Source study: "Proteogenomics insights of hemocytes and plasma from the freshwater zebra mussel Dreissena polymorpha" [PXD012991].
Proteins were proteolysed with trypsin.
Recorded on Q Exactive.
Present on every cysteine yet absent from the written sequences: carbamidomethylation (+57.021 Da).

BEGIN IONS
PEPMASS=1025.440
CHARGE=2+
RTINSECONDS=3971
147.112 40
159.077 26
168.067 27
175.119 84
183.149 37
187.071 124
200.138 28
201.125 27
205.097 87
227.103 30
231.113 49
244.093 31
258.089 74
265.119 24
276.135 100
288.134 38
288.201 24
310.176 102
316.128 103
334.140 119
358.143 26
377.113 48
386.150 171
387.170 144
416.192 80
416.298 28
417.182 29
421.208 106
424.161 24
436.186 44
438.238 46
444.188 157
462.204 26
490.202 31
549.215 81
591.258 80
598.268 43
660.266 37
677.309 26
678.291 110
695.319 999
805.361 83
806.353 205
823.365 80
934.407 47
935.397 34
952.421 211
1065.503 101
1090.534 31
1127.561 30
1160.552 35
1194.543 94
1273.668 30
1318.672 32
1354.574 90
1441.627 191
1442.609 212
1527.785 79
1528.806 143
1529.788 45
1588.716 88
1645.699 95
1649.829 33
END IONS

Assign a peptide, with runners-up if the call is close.
  EGFAGFSCEIEQPCQYK | very high, 99%

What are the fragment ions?
147.112,y1
159.077,a2
187.071,b2
205.097,int(GF)
258.089,int(PC)
276.135,int(GFA)
310.176,y2
316.128,b3-H2O
334.140,b3
377.113,int(SCE)
386.150,int(QPC)
387.170,b4-H2O
421.208,y3-NH3
438.238,y3
444.188,b5-H2O
462.204,b5
549.215,int(PCQY)
591.258,b6-H2O
598.268,y4
678.291,b7-H2O
695.319,y5
806.353,y6-NH3
823.365,y6
934.407,y7-H2O
935.397,y7-NH3
952.421,y7
1065.503,y8
1194.543,y9
1354.574,y10
1441.627,y11
1645.699,y13

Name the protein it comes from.
Sushi, von Willebrand factor type A, EGF and pentraxin domain-containing protein 1 (DPMN_153624, A0A9D4J685), residues 1131 to 1147.

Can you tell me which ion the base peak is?
The signal at m/z 695.319 corresponds to y5, namely the last 5 residues (PCQYK), charge 1+.

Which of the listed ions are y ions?
y1, y2, y3, y4, y5, y6, y7, y8, y9, y10, y11 and y13.

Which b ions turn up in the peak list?
b2, b3 and b5.